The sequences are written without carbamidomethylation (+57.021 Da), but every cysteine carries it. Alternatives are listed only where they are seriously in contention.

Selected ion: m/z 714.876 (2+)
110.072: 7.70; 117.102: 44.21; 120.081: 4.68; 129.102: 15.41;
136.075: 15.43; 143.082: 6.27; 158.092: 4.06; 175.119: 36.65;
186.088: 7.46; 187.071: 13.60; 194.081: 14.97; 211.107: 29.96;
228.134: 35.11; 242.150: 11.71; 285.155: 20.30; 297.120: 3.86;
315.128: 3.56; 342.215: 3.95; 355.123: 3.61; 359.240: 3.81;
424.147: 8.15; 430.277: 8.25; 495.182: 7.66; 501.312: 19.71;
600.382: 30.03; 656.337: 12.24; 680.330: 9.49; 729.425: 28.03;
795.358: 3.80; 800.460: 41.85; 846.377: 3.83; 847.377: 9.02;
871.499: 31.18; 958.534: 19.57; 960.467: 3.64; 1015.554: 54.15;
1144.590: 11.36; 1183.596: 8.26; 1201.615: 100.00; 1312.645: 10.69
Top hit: VQGEGSAAEVAAAIR
Conf.: 99%
Theoretical neutral mass: 1427.7369 Da; Backbone bonds with an ion: 12 of 14; From protein: Exodeoxyribonuclease 7 large subunit (xseA, N0BFV8); Residues the ladder does not order: V1-Q2, A13-I14
Fragment annotation:
110.072: 7.70 n/a; 117.102: 44.21 n/a; 120.081: 4.68 n/a; 129.102: 15.41 n/a;
136.075: 15.43 n/a; 143.082: 6.27 internal-AA; 158.092: 4.06 y1-NH3; 175.119: 36.65 y1;
186.088: 7.46 internal-QG; 187.071: 13.60 internal-GE; 194.081: 14.97 n/a; 211.107: 29.96 b2-NH3;
228.134: 35.11 b2; 242.150: 11.71 internal-VAA; 285.155: 20.30 b3; 297.120: 3.86 internal-QGE-H2O;
315.128: 3.56 internal-QGE; 342.215: 3.95 y3-NH3; 355.123: 3.61 n/a; 359.240: 3.81 y3;
424.147: 8.15 n/a; 430.277: 8.25 y4; 495.182: 7.66 n/a; 501.312: 19.71 y5;
600.382: 30.03 y6; 656.337: 12.24 y14-H2O++; 680.330: 9.49 n/a; 729.425: 28.03 y7;
795.358: 3.80 n/a; 800.460: 41.85 y8; 846.377: 3.83 n/a; 847.377: 9.02 n/a;
871.499: 31.18 y9; 958.534: 19.57 y10; 960.467: 3.64 n/a; 1015.554: 54.15 y11;
1144.590: 11.36 y12; 1183.596: 8.26 y13-H2O; 1201.615: 100.00 y13; 1312.645: 10.69 y14-NH3

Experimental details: The sample material stems from Hyphomicrobium sp. MC8b. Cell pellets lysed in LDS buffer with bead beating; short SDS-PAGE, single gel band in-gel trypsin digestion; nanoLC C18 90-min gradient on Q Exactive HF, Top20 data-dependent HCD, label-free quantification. Sample conditions: strain: MC8b; material: cells; medium: mineral minimal medium; time: exponential phase; genome: PRJEB40967. Proteins were proteolysed with trypsin. Which instrument? Q Exactive HF.